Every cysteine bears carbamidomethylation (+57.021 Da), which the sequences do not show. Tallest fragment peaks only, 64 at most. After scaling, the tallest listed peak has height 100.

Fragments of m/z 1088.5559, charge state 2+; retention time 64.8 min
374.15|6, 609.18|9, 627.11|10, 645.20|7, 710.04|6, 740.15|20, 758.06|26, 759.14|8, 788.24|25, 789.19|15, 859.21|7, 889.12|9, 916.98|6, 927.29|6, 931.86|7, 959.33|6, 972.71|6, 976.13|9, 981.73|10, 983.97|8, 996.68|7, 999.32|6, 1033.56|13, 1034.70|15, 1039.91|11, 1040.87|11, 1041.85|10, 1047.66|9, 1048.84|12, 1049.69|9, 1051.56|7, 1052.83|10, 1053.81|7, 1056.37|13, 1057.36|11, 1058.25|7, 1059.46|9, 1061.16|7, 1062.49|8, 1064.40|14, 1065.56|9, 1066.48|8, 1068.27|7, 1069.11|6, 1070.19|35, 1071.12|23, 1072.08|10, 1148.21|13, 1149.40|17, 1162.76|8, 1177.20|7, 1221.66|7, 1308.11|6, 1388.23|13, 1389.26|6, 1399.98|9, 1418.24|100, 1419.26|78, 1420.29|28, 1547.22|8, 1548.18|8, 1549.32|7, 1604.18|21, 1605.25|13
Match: MTLLLGEPGSGGSSTPSMVGAVK (99%)
Molecular formula: C92H158N24O32S2; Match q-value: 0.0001; Observed mass: 2175.097 Da; Stretches of unproven order: M1-L4, L5-E7, P8-S10, G12-S13, P16-V19, G20-K23
Assigned peaks: y4 374.15; y8 788.24; y9 889.12; y10 976.13; y13 1177.20; y16 1418.24; y19^2+ 859.21; b7 758.06; b10 999.32; b11 1056.37; b15 1388.23; y10-NH3 959.33; b7-H2O 740.15; b7 isotope 759.14; y8 isotope 789.19; b11 isotope 1057.36; b15 isotope 1389.26; y16 isotope 1419.26

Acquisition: Peptides were produced with trypsin as the protease. Fragmented by CID. Fragment m/z values are accurate only to about 0.5.